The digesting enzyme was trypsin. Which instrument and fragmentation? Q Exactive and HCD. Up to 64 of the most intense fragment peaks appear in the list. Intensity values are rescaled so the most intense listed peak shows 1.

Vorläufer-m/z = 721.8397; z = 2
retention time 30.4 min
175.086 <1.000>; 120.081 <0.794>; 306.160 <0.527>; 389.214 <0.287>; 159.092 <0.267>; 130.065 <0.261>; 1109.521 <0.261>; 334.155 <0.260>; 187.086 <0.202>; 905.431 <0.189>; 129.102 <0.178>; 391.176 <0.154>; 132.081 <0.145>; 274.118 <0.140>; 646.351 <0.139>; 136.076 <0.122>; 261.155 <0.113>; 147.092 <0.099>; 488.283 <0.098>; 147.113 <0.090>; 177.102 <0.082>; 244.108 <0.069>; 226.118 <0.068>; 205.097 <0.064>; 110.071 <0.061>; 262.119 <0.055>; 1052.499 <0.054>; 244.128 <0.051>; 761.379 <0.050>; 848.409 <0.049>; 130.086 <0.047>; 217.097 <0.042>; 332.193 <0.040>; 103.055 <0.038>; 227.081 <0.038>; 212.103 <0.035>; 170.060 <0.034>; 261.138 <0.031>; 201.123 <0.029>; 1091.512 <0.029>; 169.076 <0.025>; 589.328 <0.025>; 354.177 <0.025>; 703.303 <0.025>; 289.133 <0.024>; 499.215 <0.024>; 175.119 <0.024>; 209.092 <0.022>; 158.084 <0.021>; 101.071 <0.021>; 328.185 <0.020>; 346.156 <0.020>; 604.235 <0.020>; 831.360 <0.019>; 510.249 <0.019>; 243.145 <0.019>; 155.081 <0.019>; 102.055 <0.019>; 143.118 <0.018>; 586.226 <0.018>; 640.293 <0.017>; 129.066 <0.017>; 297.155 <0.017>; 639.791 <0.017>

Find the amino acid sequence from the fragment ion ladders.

The precursor at m/z 721.8397 with charge 2+ has a neutral mass of 1441.665 Da.

y ions read from the C-terminal end; the starting point is water plus a proton (19.018):
y1 147.113: +128.095 = K
y2 261.155: +114.042 = N
y3 332.193: +71.038 = A
y4 389.214: +57.021 = G
y5 488.283: +99.069 = V
y6 589.328: +101.045 = T
y7 646.351: +57.023 = G
y8 761.379: +115.028 = D
y9 848.409: +87.030 = S
y10 905.431: +57.022 = G
y11 1052.499: +147.068 = F
y12 1109.521: +57.022 = G
The gap from the last y ion to the whole peptide (MH+) is 333.15, which corresponds to a mass that would fit F + W

b ladder as read from the N-terminus, with a proton (1.007) as the base:
b2 334.155: +333.148 = a mass that would fit F + W
b3 391.176: +57.021 = G

Together the steps give <333.148>GFGSDGTVGANK, with each open stretch written as its mass.

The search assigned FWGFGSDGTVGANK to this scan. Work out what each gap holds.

- FW: calculated 333.148, observed 333.148
Whole peptide: calculated 1441.663 Da, measured 1441.665.

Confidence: almost certain
Peak annotations: 120.081 is imm(F), 306.160 is a2, 389.214 is y4, 159.092 is imm(W), 1109.521 is y12, 334.155 is b2, 905.431 is y10, 129.102 is y1-H2O, 391.176 is b3, 646.351 is y7, 261.155 is y2, 488.283 is y5, 147.113 is y1, 177.102 is internal GF-CO, 244.108 is internal WG, 205.097 is internal GF, 262.119 is internal GFG, 1052.499 is y11, 244.128 is y2-NH3, 761.379 is y8, 848.409 is y9, 130.086 is y1-NH3, 332.193 is y3, 201.123 is internal TV, 1091.512 is y12-H2O, 589.328 is y6, 101.071 is internal GA-CO, 243.145 is y2-H2O, 640.293 is y13-NH3^2+i, 129.066 is internal GA, 639.791 is y13-NH3^2